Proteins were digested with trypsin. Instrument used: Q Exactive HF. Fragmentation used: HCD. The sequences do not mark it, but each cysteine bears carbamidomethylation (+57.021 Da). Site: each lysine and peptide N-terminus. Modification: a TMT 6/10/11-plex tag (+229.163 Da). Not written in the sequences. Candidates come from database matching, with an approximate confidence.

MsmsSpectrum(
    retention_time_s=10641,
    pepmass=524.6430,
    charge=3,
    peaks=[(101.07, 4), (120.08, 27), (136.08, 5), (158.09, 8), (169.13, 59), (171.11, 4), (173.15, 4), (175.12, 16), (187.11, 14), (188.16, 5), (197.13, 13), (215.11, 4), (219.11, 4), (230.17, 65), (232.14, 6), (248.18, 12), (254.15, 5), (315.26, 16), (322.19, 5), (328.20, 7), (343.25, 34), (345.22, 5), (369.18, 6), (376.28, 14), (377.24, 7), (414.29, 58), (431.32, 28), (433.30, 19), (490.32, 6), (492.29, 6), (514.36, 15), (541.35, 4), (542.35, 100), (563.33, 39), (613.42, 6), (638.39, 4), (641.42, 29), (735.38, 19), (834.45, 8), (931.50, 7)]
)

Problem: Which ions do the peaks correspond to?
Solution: Q immonium at 101.07; F immonium at 120.08; y1-NH3 at 158.09; int(VP-CO) at 169.13; int(LG) at 171.11; y1 at 175.12; int(VP) at 197.13; y2-NH3 at 215.11; int(AF) at 219.11; intact tag at 230.17; y2 at 232.14; int(PVG) at 254.15; a1 at 315.26; y3-NH3 at 328.20; b1 at 343.25; y3 at 345.22; int(PVGD) at 369.18; b2 at 414.29; y4 at 492.29; a3 at 514.36; b3 at 542.35; y5 at 563.33; a4 at 613.42; b4 at 641.42; y7 at 735.38; y8 at 834.45; y9 at 931.50

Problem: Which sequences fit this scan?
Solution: IAQVPVGDAFLGR
Match confidence: confident

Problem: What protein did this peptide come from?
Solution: ATP synthase subunit alpha, chloroplastic (atpA, Q4G397), residues 95 to 107.

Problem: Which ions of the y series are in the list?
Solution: y1, y2, y3, y4, y5, y7, y8 and y9.

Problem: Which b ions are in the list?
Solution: b1, b2, b3 and b4.